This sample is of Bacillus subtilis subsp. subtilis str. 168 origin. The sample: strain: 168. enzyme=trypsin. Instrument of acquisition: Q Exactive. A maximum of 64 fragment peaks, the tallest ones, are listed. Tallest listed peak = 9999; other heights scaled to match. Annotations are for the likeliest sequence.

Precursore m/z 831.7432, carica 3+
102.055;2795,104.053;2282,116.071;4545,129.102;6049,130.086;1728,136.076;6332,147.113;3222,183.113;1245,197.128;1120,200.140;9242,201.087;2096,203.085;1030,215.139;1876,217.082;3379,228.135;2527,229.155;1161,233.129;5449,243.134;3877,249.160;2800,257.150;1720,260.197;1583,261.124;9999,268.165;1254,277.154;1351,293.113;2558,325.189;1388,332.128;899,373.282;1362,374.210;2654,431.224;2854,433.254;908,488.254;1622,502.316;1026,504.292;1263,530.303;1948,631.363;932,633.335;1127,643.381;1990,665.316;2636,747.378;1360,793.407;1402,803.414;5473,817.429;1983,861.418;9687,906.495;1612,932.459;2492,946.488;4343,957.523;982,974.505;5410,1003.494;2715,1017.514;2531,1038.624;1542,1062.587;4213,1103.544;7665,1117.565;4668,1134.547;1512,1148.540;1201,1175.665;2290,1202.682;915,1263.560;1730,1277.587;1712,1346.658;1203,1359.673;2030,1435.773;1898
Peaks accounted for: 861.418 -> b7 | 1103.544 -> b9 | 136.076 -> Y immonium | 129.102 -> y1-H2O | 803.414 -> y7 | 974.505 -> b8 | 147.113 -> y1 | 102.055 -> E immonium | 1003.494 -> y9 | 932.459 -> y8 | 104.053 -> M immonium | 1359.673 -> b11 | 130.086 -> y1-NH3 | 1277.587 -> y11 | 260.197 -> y2 | 1134.547 -> y10 | 373.282 -> y3 | 747.378 -> b6 | 504.292 -> b4 | 633.335 -> b5 | 502.316 -> y4 | 631.363 -> y5 | 433.254 -> b3 | 332.128 -> internal MAE
Putative IDs:
1. RYLAENNIEIE(me)MAEGDEELLK	uncertain, 60%
2. RYLAENNIE(me)IEMAEGDEELLK	outside chance, 25%
The peaks do not settle the modification site.
Source protein: Aryl-phospho-beta-D-glucosidase BglH (bglH, P40740)
Residues: 275-295
Species: Bacillus subtilis
Neutral mass: 2492.208 Da